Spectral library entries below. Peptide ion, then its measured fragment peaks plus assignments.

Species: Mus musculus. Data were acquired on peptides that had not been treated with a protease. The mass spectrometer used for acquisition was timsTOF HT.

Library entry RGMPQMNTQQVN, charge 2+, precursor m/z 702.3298
200.14 ... 85
339.17 ... 76
345.17 ... 590 [b3]
358.17 ... 92
360.19 ... 173 [y3]
378.10 ... 80
408.19 ... 89 [b7++]
450.21 ... 187
458.71 ... 249 [b8++]
459.70 ... 97
475.20 ... 94
488.25 ... 108 [y4]
504.72 ... 87
513.74 ... 346 [b9-H2O++]
522.74 ... 175 [b9++]
531.25 ... 104
532.31 ... 91
569.25 ... 175
569.74 ... 181
570.28 ... 258 [b5]
577.77 ... 168 [b10-H2O++]
578.26 ... 349 [b10-NH3++]
586.77 ... 1000 [b10++]
615.84 ... 105
619.28 ... 101
627.29 ... 166 [b11-H2O++]
628.79 ... 83
636.80 ... 194
683.25 ... 87
808.38 ... 82
815.35 ... 87
815.37 ... 153 [b7]
856.04 ... 79
916.43 ... 155 [b8]
917.41 ... 124
927.45 ... 88
1044.47 ... 175 [b9]
1044.48 ... 80
1045.46 ... 241
1172.53 ... 322 [b10]
Chance of being right: 99%